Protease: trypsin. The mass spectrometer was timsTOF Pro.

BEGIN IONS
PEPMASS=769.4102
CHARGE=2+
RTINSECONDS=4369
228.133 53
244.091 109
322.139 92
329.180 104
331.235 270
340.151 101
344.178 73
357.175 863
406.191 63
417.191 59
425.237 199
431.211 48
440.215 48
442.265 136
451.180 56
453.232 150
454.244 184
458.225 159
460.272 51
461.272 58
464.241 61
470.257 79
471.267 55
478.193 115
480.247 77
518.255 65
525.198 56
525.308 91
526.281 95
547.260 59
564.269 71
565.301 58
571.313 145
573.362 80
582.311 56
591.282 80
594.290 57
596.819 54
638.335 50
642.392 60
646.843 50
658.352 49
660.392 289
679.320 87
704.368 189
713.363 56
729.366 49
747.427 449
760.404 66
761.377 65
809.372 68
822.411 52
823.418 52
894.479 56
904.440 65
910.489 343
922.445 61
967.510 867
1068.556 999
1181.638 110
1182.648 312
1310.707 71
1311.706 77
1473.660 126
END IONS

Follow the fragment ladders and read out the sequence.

For the precursor at m/z 769.4102 in charge state 2+, the neutral mass is 1536.806 Da.

y ladder (C-terminus first), start = water + proton (19.018):
y 331.235: +312.217 = a gap consistent with R + R
y 460.272: +129.037 = E
y 573.362: +113.090 = L/I
y 660.392: +87.030 = S
y 747.427: +87.035 = S
y 910.489: +163.062 = Y
y 967.510: +57.021 = G
y 1068.556: +101.046 = T
y 1181.638: +113.082 = L/I
From: last y ion; to: whole peptide (MH+); difference: 356.18 = residues not identified by this step

b ions in order from the N-terminus, measured from a proton (1.007):
b2 228.133: +227.126 = perhaps A + R, or L/I + N, or Q + V (order unknown)
b3 357.175: +129.042 = E
b4 470.257: +113.082 = L/I
b5 571.313: +101.056 = T

Reading, N- to C-terminus: <227.126>ELTGYSSLE<312.217> (unresolved stretches are given as masses). Each L may be isoleucine.

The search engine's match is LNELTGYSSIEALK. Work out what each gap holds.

- LN: calculated 227.127, observed 227.126
- ALK: calculated 312.216, observed 312.217
Total: 1536.804 Da calculated, 1536.806 Da from the precursor.

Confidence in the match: almost certain
Labelled peaks: b2 = 228.133; NE internal = 244.091; TGY internal = 322.139; a3 = 329.180; y3 = 331.235; b3-NH3 = 340.151; b3 = 357.175; y4-H2O = 442.265; b4-NH3 = 453.232; NELT internal = 458.225; y4 = 460.272; b4 = 470.257; b5 = 571.313; y5 = 573.362; y11-H2O^2 = 582.311; y6-H2O = 642.392; y12-H2O^2 = 646.843; y6 = 660.392; y13-NH3^2 = 704.368; y7 = 747.427; precursor-H2O^2 = 760.404; y8 = 910.489; y9 = 967.510; y10 = 1068.556; y11 = 1181.638; y12 = 1310.707; y12 iso1 = 1311.706